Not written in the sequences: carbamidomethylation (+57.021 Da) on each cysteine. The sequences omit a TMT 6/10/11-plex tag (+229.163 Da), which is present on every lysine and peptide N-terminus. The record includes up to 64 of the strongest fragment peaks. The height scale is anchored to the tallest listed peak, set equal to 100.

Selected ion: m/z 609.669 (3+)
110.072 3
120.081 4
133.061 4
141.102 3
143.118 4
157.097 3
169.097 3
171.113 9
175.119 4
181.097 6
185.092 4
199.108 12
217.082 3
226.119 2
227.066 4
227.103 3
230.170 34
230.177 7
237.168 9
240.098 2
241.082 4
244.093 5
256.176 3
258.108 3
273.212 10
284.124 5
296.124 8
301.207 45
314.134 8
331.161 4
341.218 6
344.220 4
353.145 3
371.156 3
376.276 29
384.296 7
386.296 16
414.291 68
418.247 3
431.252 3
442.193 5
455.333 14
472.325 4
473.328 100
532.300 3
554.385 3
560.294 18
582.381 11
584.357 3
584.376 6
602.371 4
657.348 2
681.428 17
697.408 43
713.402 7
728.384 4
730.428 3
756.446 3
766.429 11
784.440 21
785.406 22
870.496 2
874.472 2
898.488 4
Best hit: AIPADSPTDQEPK - 99%
Modifications: only the fixed ones
Chemical formula: C74[13C]8H133N17[15N]2O27
Intensity explained: 75%
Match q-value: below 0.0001
Source protein: Choline/ethanolamine transporter FLVCR1 (FLVCR1, Q9Y5Y0)
Position in protein: 531-543
Organism: Homo sapiens
Observed mass: 1825.985 Da
Order not fixed by the main ion series: P3-A4, P7-D9
Ion assignments:
ion	m/z
PA-CO internal	141.10
SP-CO internal	157.10
PA internal	169.10
PT-CO internal	171.11
PT-H2O internal	181.10
SP internal	185.09
PT internal	199.11
TD internal	217.08
EP internal	227.10
intact tag	230.17
y2(2+)	237.17
QE-H2O internal	240.10
DQ internal	244.09
QE internal	258.11
a1	273.21
PAD internal	284.12
PTD-H2O internal	296.12
b1	301.21
PTD internal	314.13
PADS internal	371.16
y1	376.28
a2	386.30
b2	414.29
PTDQ internal	442.19
y2	473.33
a4	554.39
b4	582.38
y3-H2O	584.36
y3	602.37
b5	697.41
y4-NH3	713.40
y4	730.43
a6	756.45
b6-H2O	766.43
b6	784.44

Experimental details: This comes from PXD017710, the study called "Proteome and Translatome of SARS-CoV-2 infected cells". Organism(s): Homo sapiens. Sample details: run type: fraction series; material: cells; fraction: 2. Peptides were produced with trypsin as the protease. How were the spectra acquired? On Q Exactive HF, using HCD.